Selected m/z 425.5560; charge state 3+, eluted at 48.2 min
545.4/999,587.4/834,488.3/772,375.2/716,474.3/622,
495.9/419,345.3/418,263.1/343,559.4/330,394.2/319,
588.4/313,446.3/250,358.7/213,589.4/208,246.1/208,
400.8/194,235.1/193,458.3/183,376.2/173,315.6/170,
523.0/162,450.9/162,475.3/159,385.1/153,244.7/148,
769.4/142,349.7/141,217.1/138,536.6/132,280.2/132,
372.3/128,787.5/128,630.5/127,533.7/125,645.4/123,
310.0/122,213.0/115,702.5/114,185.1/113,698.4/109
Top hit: ETETALAALEAR
Estimated probability: 0.99
Modifications: none | Precursor error: -4.1 ppm | Bond coverage: 8 of 11 | Observed mass: 1273.646 Da | Order not shown by the fragments: E1-T2, T4-A5, A11-R12
What each peak is: 213.0: b2-H2O, 244.7: y4++, 246.1: y2, 280.2: y5++, 315.6: y6++, 349.7: b7-H2O++, 358.7: b7++, 372.3: y7++, 375.2: y3, 376.2: y3 M+1, 394.2: b8++, 450.9: b9++, 458.3: y9++, 488.3: y4, 523.0: y10++, 559.4: y5, 630.5: y6, 645.4: b6, 769.4: b8-H2O, 787.5: b8

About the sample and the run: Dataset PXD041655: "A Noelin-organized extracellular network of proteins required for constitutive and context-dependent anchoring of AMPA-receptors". The study's record names Mus musculus and Rattus norvegicus. Experimental condition: method: Orbitrap Elite, nanoLC-MS/MS, CID top-10, positive; genotype: wild type; treatment: affinity purification with anti-GluA1-4 antibody mix. Peptides were produced with trypsin as the protease. MS/MS fragmentation: CID. Low-resolution MS/MS; allow 0.5 m/z on fragment masses.